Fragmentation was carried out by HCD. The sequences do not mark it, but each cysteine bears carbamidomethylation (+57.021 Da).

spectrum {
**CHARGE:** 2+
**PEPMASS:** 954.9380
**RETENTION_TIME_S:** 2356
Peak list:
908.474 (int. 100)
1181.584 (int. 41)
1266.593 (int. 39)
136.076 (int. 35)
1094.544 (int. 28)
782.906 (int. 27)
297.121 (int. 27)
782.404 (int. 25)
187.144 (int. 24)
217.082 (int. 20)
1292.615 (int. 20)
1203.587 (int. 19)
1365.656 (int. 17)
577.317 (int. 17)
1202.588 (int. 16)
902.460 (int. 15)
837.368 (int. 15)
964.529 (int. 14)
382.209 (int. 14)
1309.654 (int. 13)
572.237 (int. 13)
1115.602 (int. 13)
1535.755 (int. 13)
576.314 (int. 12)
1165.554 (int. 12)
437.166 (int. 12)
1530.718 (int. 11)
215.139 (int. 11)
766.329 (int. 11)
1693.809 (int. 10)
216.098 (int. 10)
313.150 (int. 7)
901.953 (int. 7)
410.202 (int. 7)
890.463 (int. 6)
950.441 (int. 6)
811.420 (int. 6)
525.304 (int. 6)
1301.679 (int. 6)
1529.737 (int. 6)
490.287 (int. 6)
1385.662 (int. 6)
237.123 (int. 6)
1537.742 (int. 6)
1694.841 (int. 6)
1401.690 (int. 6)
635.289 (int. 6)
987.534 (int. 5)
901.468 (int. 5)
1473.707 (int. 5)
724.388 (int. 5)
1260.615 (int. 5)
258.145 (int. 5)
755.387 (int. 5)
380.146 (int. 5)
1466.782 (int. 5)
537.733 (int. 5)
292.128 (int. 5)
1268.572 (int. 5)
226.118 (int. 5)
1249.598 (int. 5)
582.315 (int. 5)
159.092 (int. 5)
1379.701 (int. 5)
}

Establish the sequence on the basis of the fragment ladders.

The precursor appears at m/z 954.9380 with charge 2+; its neutral mass is 1907.861 Da.

y series, C-terminal end first, starting from the mass of water plus a proton (19.018):
y 490.287: +471.269 = a gap of unknown composition
y 577.317: +87.030 = S
y 724.388: +147.071 = F
y 811.420: +87.032 = S
y 908.474: +97.054 = P
y 1094.544: +186.070 = W
y 1181.584: +87.040 = S
y 1309.654: +128.070 = Q
y 1529.737: +220.083 = a gap (could be G + Y, in either order)
From the last y ion to the intact peptide (MH+): 379.13 = a gap of unknown composition

Series: b; read from: N-terminus; start: a proton (1.007):
b2 217.082: +216.075 = a gap (could be D + T, or E + S, in either order)
b3 380.146: +163.064 = Y
b4 437.166: +57.020 = G

The complement of y 1309.654 lies 163.06 from b 437.166: Y

So far the sequence reads <gap 216.075>YGYQSWPSFS<gap 471.269>, with masses in place of the unread parts.

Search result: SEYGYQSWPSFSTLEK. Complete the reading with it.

216.075: SE, 216.075 by calculation
471.269: TLEK, 471.269 by calculation
Peptide mass: 1907.858 Da (calculated).

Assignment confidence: 0.99
Fragment annotation: y8 at 908.47; y10 at 1181.58; Y immonium at 136.08; y9 at 1094.54; b2 at 217.08; y11-NH3 at 1292.62; y5 at 577.32; y11 at 1309.65; b4 at 437.17; y8-H2O at 890.46; y7 at 811.42; y13 at 1529.74; y4 at 490.29; y6 at 724.39; y2-H2O at 258.15; b3 at 380.15; W immonium at 159.09